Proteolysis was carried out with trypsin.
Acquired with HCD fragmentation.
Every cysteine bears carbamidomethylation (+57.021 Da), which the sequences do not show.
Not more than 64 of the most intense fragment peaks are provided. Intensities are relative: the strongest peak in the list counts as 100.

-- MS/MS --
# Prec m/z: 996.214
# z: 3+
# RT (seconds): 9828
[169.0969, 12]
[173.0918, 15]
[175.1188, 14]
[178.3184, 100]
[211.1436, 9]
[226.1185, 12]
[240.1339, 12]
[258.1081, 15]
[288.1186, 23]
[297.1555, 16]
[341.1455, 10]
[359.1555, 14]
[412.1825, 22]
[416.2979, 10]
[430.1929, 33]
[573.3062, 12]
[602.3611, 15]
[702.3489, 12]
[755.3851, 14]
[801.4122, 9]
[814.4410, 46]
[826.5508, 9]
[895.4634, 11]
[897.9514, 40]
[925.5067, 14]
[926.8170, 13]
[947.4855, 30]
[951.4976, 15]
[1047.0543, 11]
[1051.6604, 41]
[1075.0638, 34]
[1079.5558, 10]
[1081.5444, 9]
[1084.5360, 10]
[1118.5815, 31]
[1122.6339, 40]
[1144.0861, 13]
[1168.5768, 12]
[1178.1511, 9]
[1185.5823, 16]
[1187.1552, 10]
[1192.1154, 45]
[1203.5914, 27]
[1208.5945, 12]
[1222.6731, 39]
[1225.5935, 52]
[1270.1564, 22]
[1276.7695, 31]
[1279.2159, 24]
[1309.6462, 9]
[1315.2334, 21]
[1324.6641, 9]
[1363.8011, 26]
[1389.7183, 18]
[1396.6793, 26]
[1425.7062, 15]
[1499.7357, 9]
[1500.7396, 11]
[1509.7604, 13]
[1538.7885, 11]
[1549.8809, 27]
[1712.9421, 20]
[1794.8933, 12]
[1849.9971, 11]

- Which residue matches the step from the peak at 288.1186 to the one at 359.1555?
  The two peaks differ by 71.0369; this matches alanine (A), residue mass 71.0371.

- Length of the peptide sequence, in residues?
  It contains 28 residues.

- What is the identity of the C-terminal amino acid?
  Arginine [R].

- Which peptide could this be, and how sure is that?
  TADAAIAEPLLAHYWSPQPQLALGLALR
Estimated probability: 0.99

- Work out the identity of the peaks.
  173.0918 b2, 175.1188 y1, 258.1081 int. ADA, 288.1186 b3, 341.1455 b4-H2O, 359.1555 b4, 412.1825 b5-H2O, 430.1929 b5, 826.5508 y8, 925.5067 y16 2+, 1051.6604 y10, 1122.6339 y20 2+, 1178.1511 y21-H2O 2+, 1187.1552 y21 2+, 1222.6731 y22 2+, 1276.7695 y12, 1279.2159 y23 2+, 1363.8011 y13, 1549.8809 y14, 1712.9421 y15, 1849.9971 y16
Another precursor seems to contribute: LSMAGLEVDSVTPAAGVFSGVVVGEVLSTEQHPDADKLR (4+), giving 416.2979 y3, 573.3062 b6, 602.3611 y5, 702.3489 b7, 801.4122 b8, 814.4410 y7, 951.4976 y8, 1079.5558 y9, 1203.5914 b12, 1208.5945 y10, 1309.6462 y11, 1396.6793 y12, 1499.7357 b16, 1509.7604 y13, 1794.8933 y16